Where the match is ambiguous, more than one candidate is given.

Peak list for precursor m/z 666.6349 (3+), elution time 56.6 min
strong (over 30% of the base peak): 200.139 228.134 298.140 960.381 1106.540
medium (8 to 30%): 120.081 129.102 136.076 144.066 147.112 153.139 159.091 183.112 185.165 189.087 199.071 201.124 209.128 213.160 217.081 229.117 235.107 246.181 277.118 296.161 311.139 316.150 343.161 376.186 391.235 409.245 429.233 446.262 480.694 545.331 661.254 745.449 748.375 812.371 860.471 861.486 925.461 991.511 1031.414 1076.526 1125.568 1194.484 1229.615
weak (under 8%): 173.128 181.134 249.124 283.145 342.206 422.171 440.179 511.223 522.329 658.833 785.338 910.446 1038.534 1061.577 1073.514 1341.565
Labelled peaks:
  120.081 Imm-F
  129.102 y1-18
  136.076 Imm-Y
  147.112 y1
  159.091 Imm-W
  189.087 a2
  199.071 b2-18
  217.081 b2
  298.140 b3-18
  316.150 b3
  376.186 internal VEF
  422.171 internal EFY-18
  429.233 b4
  440.179 internal EFY
  480.694 y7^2
  661.254 y5
  785.338 y12^2
  960.381 y7
  1031.414 y8
  1194.484 y9
  1341.565 y10
ID: DTVLVEFYAPW[Oxidation]C[Carbamidomethyl]GHC[Carbamidomethyl]K
ID confidence: 0.40
Other contenders: DTVLVEFYAP[Oxidation]WC[Carbamidomethyl]GHC[Carbamidomethyl]K 0.35
Too few site-determining ions to place the modification firmly.
Measured neutral mass: 1996.883 Da

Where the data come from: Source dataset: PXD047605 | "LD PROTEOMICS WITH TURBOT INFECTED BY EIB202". Sample organism: Scophthalmus maximus. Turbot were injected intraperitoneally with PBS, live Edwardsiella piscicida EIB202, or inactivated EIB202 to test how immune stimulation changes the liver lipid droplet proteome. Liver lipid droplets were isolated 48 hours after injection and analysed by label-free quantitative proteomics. Recorded for this sample: material: liver lipid droplets; time: 48 hours post-injection; treatment: PBS injection (control). The protease here was trypsin. MS2 spectra: HCD, acquired on Q Exactive HF.